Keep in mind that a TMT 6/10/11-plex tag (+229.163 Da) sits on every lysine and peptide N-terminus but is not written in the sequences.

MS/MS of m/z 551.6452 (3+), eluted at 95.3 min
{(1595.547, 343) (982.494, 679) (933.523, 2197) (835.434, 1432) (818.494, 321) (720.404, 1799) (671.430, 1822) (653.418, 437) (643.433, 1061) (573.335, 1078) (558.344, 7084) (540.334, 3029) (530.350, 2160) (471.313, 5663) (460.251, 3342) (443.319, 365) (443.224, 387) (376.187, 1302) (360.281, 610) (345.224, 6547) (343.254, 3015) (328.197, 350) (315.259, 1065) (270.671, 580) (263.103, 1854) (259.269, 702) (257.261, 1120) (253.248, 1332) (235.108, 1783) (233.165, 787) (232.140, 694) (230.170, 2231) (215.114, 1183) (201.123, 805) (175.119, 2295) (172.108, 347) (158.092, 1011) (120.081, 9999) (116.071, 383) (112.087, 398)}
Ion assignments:
- 175.119: y1
- 232.140: y2
- 345.224: y3
- 460.251: y4
- 573.335: y5
- 720.404: y6
- 835.434: y7
- 982.494: y8
- 343.254: b1
- 471.313: b2
- 558.344: b3
- 671.430: b4
- 818.494: b5
- 933.523: b6
- 158.092: y1-NH3
- 215.114: y2-NH3
- 328.197: y3-NH3
- 443.224: y4-NH3
- 540.334: b3-H2O
- 653.418: b4-H2O
- 315.259: a1
- 443.319: a2
- 530.350: a3
- 643.433: a4
- 201.123: internal-SL
- 235.108: internal-FD-CO
- 263.103: internal-FD
- 376.187: internal-LFD
- 112.087: imm R-NH3
- 120.081: imm F
- 230.170: intact tag
First choice: LQSLFDFIDIGR
Confidence: 99%
Chemical formula: C74[13C]4H122N17[15N]O21
Precursor mass error: +0.1 ppm
Explained intensity: 92%
Cleavages seen: 11 of 11
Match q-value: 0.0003
Protein match: UBX domain-containing protein (KIW84_042067, A0A9D5AS47)
Residues: 529-540
Measured neutral mass: 1651.914 Da

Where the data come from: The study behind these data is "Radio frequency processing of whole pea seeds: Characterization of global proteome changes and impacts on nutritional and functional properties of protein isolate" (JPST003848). The sample originates from Lathyrus oleraceus subsp. oleraceus. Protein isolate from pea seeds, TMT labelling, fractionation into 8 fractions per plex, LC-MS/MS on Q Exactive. Recorded for this sample: material: seed protein isolate. The protease here was trypsin. The instrument was Q Exactive.